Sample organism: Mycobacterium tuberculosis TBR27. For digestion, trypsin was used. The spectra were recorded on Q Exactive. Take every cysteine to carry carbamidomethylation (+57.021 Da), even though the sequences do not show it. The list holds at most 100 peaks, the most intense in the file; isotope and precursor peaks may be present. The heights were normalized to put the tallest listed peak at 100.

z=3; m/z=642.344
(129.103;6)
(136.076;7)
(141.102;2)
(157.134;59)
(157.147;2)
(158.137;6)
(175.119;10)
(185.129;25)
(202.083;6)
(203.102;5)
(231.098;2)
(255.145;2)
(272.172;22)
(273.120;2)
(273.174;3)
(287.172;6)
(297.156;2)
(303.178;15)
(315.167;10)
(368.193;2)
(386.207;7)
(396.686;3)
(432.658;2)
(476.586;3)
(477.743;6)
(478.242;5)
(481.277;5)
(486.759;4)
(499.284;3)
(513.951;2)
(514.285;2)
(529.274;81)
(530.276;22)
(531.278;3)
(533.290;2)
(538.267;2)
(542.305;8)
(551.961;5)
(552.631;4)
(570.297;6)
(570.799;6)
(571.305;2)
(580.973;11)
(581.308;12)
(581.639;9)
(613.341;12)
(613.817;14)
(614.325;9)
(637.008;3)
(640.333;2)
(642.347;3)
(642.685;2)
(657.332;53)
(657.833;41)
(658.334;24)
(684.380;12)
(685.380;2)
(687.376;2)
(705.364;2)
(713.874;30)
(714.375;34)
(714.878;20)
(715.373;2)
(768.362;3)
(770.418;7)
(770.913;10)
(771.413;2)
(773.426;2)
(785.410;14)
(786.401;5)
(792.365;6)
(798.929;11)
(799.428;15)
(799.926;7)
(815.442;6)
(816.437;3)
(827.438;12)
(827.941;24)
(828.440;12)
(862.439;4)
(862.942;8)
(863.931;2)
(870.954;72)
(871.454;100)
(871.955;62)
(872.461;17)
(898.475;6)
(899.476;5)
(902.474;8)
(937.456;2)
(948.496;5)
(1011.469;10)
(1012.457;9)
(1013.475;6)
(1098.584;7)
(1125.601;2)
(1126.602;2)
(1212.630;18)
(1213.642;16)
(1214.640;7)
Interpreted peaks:
| m/z | ion |
|---|---|
| 175.12 | y1 |
| 303.18 | y3 |
| 529.27 | y5 |
| 477.74 | y9²⁺ |
| 570.30 | y11²⁺ |
| 613.82 | y12²⁺ |
| 657.33 | y13²⁺ |
| 713.87 | y14²⁺ |
| 770.42 | y15²⁺ |
| 798.93 | y16²⁺ |
| 827.44 | y17²⁺ |
| 551.96 | y17³⁺ |
| 870.95 | y18²⁺ |
| 580.97 | y18³⁺ |
| 185.13 | b2 |
| 386.21 | b5 |
| 499.28 | b6 |
| 937.46 | y9-NH3 |
| 705.36 | y14-NH3²⁺ |
| 862.44 | y18-NH3²⁺ |
| 368.19 | b5-H2O |
| 481.28 | b6-H2O |
| 157.13 | a2 |
| 642.35 | p³⁺ |
| 202.08 | int(SGG) |
| 315.17 | int(LSGG) |
| 158.14 | a2+i |
| 478.24 | y9²⁺+i |
| 530.28 | y5+i |
| 531.28 | y5+2i |
| 570.80 | y11²⁺+i |
| 571.31 | y11²⁺+2i |
| 581.31 | y18³⁺+i |
| 581.64 | y18³⁺+2i |
| 614.33 | y12²⁺+i |
| 642.69 | p³⁺+i |
| 657.83 | y13²⁺+i |
| 658.33 | y13²⁺+2i |
| 714.38 | y14²⁺+i |
| 714.88 | y14²⁺+2i |
| 715.37 | y14²⁺+3i |
| 770.91 | y15²⁺+i |
| 771.41 | y15²⁺+2i |
| 799.43 | y16²⁺+i |
| 799.93 | y16²⁺+2i |
| 827.94 | y17²⁺+i |
| 828.44 | y17²⁺+2i |
| 871.45 | y18²⁺+i |
| 871.96 | y18²⁺+2i |
| 872.46 | y18²⁺+3i |
Candidate: ALSGGLISSGKPGRDPEAGR (almost certain)
PTMs: none
Explained intensity: 76%
Backbone bonds with an ion: 12 of 19
Observed mass: 1924.010 Da